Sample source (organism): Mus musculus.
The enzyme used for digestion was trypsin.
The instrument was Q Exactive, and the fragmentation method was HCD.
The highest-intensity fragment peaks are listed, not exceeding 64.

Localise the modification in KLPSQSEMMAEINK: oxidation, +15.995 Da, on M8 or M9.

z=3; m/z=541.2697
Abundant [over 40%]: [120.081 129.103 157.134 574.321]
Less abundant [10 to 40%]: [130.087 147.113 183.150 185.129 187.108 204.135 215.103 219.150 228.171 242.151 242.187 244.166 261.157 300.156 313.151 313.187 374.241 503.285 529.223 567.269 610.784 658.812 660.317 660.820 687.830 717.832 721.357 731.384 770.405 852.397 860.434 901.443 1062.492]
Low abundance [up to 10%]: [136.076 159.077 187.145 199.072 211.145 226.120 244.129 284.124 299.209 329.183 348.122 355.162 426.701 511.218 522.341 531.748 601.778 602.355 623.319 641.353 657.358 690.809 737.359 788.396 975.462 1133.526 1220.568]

The site is M9: KLPSQSEMM[Oxidation]AEINK. M9 accounts for y6 at 721.357 and b8 at 901.443, which M8 cannot do.

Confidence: 0.99
Assignments: 147.113 y1 | 261.157 y2 | 374.241 y3 | 503.285 y4 | 574.321 y5 | 721.357 y6 | 852.397 y7 | 426.701 y7^2 | 690.809 y12^2 | 242.187 b2 | 770.405 b7 | 901.443 b8 | 129.103 y1-H2O | 130.087 y1-NH3 | 244.129 y2-NH3 | 657.358 y6-CH4SO | 788.396 y7-CH4SO | 658.812 y12-CH4SO^2 | 313.151 int(PSQ) | 348.122 int(SEM) | 529.223 int(PSQSE)
Apparently also in the isolation window: ALDVSASDEEMARPK, charge 3, m/z 540.26; its peaks: 185.129 b2 | 244.166 y2 | 300.156 b3 | 731.384 y6 | 860.434 y7 | 975.462 y8 | 1062.492 y9 | 1133.526 y10 | 1220.568 y11